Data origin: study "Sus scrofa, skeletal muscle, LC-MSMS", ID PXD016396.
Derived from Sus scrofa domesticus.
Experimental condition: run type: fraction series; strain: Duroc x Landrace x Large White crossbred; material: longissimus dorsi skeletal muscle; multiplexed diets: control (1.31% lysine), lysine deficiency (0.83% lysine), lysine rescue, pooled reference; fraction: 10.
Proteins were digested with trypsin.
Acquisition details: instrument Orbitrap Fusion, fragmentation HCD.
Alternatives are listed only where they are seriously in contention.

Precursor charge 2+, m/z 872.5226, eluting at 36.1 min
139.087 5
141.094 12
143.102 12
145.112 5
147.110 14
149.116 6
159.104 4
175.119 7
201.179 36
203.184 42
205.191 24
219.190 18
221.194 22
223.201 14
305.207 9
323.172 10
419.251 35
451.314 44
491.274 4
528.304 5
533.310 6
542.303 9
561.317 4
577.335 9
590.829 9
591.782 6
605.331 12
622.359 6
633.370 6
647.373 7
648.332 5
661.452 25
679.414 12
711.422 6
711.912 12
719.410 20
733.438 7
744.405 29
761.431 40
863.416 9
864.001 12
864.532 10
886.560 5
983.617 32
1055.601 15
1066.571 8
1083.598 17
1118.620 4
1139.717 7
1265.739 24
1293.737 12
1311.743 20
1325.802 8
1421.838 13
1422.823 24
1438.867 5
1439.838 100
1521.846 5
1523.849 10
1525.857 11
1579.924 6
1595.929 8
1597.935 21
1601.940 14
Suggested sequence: [iTRAQ8plex]-NWRPPQPIK[iTRAQ8plex]
Confidence: 99%
PTMs: an iTRAQ 8-plex tag on the N-terminus and an iTRAQ 8-plex tag on K9 | Calculated monoisotopic mass: 1743.0405 Da | Mass error: -5.7 ppm | Bonds covered: 7 of 8 | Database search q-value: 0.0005 | Observed mass: 1743.031 Da | Residues the ladder does not order: P5-Q6
Assigned peaks:
  323.172 internal PPQ
  419.251 b1
  451.314 y1
  533.310 internal PPQPI
  542.303 b6(2+)
  577.335 a2
  590.829 b7(2+)
  605.331 b2
  647.373 b8(2+)
  661.452 y3
  733.438 a3
  744.405 b3-17
  761.431 b3
  864.001 precursor-17(2+)
  886.560 y5
  983.617 y6
  1055.601 a6
  1066.571 b6-17
  1083.598 b6
  1139.717 y7
  1265.739 a8
  1293.737 b8
  1325.802 y8